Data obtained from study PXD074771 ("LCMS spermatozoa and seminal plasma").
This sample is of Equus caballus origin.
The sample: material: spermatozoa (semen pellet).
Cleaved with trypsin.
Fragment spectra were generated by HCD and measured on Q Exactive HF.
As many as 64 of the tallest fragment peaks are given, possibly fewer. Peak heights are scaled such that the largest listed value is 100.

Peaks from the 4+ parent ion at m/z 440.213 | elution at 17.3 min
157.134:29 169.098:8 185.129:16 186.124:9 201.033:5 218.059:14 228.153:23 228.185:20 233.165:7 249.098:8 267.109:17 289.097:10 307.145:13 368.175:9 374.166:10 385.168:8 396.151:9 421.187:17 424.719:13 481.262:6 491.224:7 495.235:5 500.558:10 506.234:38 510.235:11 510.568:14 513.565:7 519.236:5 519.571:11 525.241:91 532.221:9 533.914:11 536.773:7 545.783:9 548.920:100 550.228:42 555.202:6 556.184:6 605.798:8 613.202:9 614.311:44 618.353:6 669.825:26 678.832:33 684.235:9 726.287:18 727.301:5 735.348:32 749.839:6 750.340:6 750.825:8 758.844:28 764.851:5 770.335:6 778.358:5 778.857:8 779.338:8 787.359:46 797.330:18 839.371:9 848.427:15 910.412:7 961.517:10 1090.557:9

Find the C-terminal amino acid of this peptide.
Lysine, symbol K.

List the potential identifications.
IAGC(cam)EHELLK(cam)ENC(cam)K [probable, 90%]

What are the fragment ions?
y2 (307.145), y3 (421.187), y4 (550.228), y5 (735.348), y5²⁺ (368.175), y6 (848.427), y6²⁺ (424.719), y7 (961.517), y7²⁺ (481.262), y8 (1090.557), y8²⁺ (545.783), y9²⁺ (614.311), y10²⁺ (678.832), y11²⁺ (758.844), y11³⁺ (506.234), y12²⁺ (787.359), y12³⁺ (525.241), y13³⁺ (548.920), b2 (185.129), b7 (797.330), b8 (910.412), y4-H2O (532.221), y4-NH3²⁺ (267.109), y8-H2O²⁺ (536.773), y9-NH3²⁺ (605.798), y10-H2O²⁺ (669.825), y11-H2O²⁺ (749.839), y11-NH3²⁺ (750.340), y12-H2O²⁺ (778.358), y12-NH3²⁺ (778.857), a2 (157.134), int GC(cam) (218.059), int AGC(cam) (289.097), int EHE (396.151), int C(cam)EHE (556.184)